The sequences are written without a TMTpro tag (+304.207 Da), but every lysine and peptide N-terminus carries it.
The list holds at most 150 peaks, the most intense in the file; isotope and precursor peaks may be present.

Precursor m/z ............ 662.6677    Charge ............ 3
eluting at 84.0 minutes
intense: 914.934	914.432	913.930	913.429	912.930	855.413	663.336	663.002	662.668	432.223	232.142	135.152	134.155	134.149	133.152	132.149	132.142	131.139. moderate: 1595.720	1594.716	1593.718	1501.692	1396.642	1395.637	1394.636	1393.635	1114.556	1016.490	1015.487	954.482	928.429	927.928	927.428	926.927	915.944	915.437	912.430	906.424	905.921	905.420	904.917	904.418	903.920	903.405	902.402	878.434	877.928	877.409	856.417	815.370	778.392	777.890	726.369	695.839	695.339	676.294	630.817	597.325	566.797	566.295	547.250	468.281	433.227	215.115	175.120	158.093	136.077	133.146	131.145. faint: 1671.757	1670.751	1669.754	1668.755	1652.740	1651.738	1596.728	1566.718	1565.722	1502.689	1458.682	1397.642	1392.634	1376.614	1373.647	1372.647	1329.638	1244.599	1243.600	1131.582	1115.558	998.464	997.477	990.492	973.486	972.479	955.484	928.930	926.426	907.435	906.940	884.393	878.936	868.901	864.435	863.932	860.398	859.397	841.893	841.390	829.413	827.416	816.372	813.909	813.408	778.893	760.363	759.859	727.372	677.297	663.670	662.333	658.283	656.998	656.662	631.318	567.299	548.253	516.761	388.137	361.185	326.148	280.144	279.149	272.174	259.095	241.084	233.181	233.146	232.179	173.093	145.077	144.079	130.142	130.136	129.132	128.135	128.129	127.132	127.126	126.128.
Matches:
1. YEEEVLSREDAEGR [firm, 99%]
Mods: only the fixed ones
Chemical formula: C77[13C]7H133N21[15N]2O32
Matched intensity: 65%
Order not shown by the fragments: L6-R8
Ion assignments: tag reporter 126.128, tag reporter 127.126, tag reporter 127.132, tag reporter 128.129, tag reporter 128.135, tag reporter 129.132, tag reporter 130.136, tag reporter 130.142, tag reporter 131.139, tag reporter 131.145, tag reporter 132.142, tag reporter 132.149, tag reporter 133.146, tag reporter 133.152, tag reporter 134.149, tag reporter 134.155, tag reporter 135.152, imm(Y) 136.077, y1-NH3 158.093, y1 175.120, y2-NH3 215.115, y2 232.142, y2 M+1 233.146, int. EE-H2O 241.084, int. EE 259.095, y3 361.185, int. EEE 388.137, y4 432.223, y4 M+1 433.227, b1 468.281, y9++ 516.761, y5 547.250, y5 M+1 548.253, y10++ 566.295, y10++ M+1 566.797, y10++ M+2 567.299, b2 597.325, y11++ 630.817, y11++ M+1 631.318, precursor-H2O+++ 656.662, precursor-H2O+++ M+1 656.998, y6-H2O 658.283, precursor+++ 662.668, precursor+++ M+1 663.002, precursor+++ M+2 663.336, precursor+++ M+3 663.670, y6 676.294, y6 M+1 677.297, y12++ 695.339, y12++ M+1 695.839, b3 726.369, b3 M+1 727.372, y13++ 759.859, y13++ M+1 760.363, b10++ 777.890, b10++ M+1 778.392, b10++ M+2 778.893, b11++ 813.408, b11++ M+1 813.909, y7-NH3 815.370, y7-NH3 M+1 816.372, a4 827.416, b4 855.413, b4 M+1 856.417, b12++ 877.928, b12++ M+1 878.434, b12++ M+2 878.936, y8-NH3 902.402, y8-NH3 M+1 903.405, b5 954.482, b5 M+1 955.484, y9-NH3 1015.487, y9-NH3 M+1 1016.490, y10-NH3 1114.556, y10-NH3 M+1 1115.558, y10 1131.582, y11-NH3 1243.600, y11-NH3 M+1 1244.599, y12-NH3 1372.647, y12-NH3 M+1 1373.647, y13-NH3 1501.692, y13-NH3 M+1 1502.689

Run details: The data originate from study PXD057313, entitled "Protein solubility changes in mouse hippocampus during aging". Taxon: Mus musculus. The protease here was trypsin. Instrument: Orbitrap Exploris 480 (fragmentation by HCD).